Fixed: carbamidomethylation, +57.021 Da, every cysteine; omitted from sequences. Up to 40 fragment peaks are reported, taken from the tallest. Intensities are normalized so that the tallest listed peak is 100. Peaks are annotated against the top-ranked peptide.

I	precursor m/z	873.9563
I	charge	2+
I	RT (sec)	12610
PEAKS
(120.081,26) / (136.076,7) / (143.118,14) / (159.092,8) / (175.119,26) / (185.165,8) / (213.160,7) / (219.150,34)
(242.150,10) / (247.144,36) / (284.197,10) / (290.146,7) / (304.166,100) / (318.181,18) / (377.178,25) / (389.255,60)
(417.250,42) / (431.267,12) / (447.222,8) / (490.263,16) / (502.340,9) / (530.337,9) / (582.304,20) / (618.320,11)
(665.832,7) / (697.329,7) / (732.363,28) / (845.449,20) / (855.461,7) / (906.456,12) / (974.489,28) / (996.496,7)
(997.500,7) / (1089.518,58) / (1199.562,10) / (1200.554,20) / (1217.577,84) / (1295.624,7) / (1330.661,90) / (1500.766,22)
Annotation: 175.12 = y1 +R | 290.15 = y2 +D | 377.18 = y3 +S | 490.26 = y4 +L | 618.32 = y5 +Q | 732.36 = y6 +N | 845.45 = y7 +L | 974.49 = y8 +E | 1089.52 = y9 +D | 1217.58 = y10 +Q | 1330.66 = y11 +I | 665.83 = y11(2+) | 1500.77 = y13 +GI | 247.14 = b2 +VF | 304.17 = b3 +G | 417.25 = b4 +I | 530.34 = b5 +I | 1199.56 = y10-18 | 1200.55 = y10-17 | 219.15 = a2 | 389.26 = a4 | 502.34 = a5 | 242.15 = internal-IQ | 284.20 = internal-GII | 318.18 = internal-FGI | 431.27 = internal-FGII | 120.08 = immonium F
Sequence: VFGIIQDELNQLSDR
Reliability: secure, 99%
Mods: none | Molecular formula: C76H123N21O26 | Error: +1.9 ppm | Bond coverage: 13 of 14 | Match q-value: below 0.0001 | Residues whose order the peaks leave open: V1-F2

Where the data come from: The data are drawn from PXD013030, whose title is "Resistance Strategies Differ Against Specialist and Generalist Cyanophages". Sample conditions: organism: Synechococcus; treatment: cyanophage infection. Digestion enzyme: trypsin. How were the spectra acquired? On Q Exactive, using HCD.